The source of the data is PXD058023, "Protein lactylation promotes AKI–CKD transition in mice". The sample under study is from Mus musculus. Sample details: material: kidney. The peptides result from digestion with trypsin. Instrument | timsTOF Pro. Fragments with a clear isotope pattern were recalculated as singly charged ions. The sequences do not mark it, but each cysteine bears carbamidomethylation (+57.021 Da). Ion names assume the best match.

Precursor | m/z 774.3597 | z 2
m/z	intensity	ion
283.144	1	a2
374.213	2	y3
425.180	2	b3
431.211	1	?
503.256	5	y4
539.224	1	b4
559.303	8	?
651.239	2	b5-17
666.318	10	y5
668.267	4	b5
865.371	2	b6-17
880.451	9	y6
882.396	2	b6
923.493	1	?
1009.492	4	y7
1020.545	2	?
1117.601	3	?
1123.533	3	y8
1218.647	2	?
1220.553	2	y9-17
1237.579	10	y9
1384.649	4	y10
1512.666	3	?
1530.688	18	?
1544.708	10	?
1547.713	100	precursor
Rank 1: YFNNEK(hib)YEAQR
Confidence in the match: 0.90
Formula: C69H98N18O23 | Precursor error: -0.2 ppm | Bond coverage: 8 of 10 | Protein match: Iron-sulfur clusters transporter ABCB7, mitochondrial (Abcb7, Q61102) | Residues: 345-355 | Observed mass: 1546.705 Da